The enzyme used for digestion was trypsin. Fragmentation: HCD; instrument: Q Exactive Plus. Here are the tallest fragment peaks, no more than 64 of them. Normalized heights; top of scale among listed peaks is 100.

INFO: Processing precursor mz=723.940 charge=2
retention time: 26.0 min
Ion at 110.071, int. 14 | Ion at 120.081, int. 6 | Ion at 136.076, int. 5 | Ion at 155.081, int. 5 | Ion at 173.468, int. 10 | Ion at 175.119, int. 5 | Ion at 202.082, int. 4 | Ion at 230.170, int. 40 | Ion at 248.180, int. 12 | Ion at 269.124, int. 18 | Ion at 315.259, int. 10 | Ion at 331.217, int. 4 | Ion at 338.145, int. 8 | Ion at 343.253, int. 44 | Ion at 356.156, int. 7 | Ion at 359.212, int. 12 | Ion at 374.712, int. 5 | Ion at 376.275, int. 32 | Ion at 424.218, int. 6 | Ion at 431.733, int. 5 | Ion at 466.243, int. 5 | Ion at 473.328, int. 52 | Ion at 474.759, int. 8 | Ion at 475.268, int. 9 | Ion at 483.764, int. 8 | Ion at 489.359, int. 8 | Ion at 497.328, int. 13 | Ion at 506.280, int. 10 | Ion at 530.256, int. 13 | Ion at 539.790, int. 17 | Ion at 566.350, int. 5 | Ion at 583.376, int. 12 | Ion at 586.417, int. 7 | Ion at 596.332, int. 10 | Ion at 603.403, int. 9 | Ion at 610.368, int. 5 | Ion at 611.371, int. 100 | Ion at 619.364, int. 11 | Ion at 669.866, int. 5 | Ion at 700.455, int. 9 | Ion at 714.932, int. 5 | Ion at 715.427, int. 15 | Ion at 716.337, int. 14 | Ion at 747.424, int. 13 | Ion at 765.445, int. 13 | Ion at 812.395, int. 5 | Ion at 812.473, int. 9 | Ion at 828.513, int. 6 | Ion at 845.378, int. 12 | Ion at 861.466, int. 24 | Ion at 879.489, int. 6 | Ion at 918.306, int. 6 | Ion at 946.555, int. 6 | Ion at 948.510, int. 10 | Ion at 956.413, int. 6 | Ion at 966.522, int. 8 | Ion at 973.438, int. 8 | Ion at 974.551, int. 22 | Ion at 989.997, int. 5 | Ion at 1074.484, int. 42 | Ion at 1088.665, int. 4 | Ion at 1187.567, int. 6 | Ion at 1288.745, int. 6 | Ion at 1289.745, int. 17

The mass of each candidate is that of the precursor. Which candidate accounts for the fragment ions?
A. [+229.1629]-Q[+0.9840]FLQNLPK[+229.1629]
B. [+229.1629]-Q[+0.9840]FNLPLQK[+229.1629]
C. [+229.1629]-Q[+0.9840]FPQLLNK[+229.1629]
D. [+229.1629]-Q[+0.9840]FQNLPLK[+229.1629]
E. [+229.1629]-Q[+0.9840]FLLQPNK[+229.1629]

A - [+229.1629]-Q[+0.9840]FLQNLPK[+229.1629].

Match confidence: 0.99
Peak annotations:
120.081	imm. F
230.170	tag ion
331.217	a1+
359.212	b1+
376.275	y1+
473.328	y2+
506.280	b2+
586.417	y3+
619.364	b3+
700.455	y4+
714.932	p-H2O++
715.427	p-NH3++
747.424	b4+
828.513	y5+
861.466	b5+
946.555	a6+
974.551	b6+
1088.665	y7+